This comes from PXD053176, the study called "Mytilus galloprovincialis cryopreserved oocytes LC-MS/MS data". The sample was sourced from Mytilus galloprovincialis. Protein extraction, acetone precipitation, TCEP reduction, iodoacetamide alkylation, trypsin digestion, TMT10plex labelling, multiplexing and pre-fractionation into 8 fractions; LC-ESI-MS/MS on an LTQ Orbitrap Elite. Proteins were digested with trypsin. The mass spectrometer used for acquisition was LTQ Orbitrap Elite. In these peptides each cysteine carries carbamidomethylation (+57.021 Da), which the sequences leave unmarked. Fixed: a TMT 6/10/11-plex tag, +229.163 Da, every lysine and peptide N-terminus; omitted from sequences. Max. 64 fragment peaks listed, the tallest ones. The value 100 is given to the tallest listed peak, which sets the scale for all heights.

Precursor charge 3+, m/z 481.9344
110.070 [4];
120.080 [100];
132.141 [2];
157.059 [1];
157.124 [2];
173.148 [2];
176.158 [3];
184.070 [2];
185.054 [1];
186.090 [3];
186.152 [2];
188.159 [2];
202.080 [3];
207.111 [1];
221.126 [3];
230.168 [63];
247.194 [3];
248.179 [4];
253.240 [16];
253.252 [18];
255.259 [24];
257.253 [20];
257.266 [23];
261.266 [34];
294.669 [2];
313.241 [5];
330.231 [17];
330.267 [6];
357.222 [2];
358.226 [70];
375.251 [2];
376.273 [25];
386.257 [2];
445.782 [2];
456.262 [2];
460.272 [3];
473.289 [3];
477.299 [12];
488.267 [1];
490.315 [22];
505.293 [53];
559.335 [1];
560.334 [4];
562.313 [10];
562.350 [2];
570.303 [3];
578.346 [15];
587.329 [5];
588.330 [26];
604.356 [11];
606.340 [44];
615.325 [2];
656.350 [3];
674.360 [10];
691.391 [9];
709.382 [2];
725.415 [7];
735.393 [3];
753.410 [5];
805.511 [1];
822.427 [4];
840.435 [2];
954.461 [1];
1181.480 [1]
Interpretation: QFTFSNNK
Match probability: 99%
Mods: only the fixed ones; Formula: C60[13C]8H104N14[15N]2O18; Calculated monoisotopic mass: 1442.7924 Da; Precursor neutral mass: 1442.781 Da; Residues the ladder does not order: none
Ion assignments:
* 120.08 = immonium F
* 184.07 = int SN-H2O
* 202.08 = int SN
* 230.17 = whole tag
* 330.23 = a(1)
* 358.23 = b(1)
* 376.27 = y(1)
* 473.29 = y(2)-NH3
* 477.30 = a(2)
* 488.27 = b(2)-NH3
* 490.32 = y(2)
* 505.29 = b(2)
* 578.35 = a(3)
* 587.33 = y(3)-NH3
* 588.33 = b(3)-H2O
* 604.36 = y(3)
* 606.34 = b(3)
* 674.36 = y(4)-NH3
* 691.39 = y(4)
* 725.42 = a(4)
* 735.39 = b(4)-H2O
* 753.41 = b(4)
* 822.43 = b(5)-H2O
* 840.44 = b(5)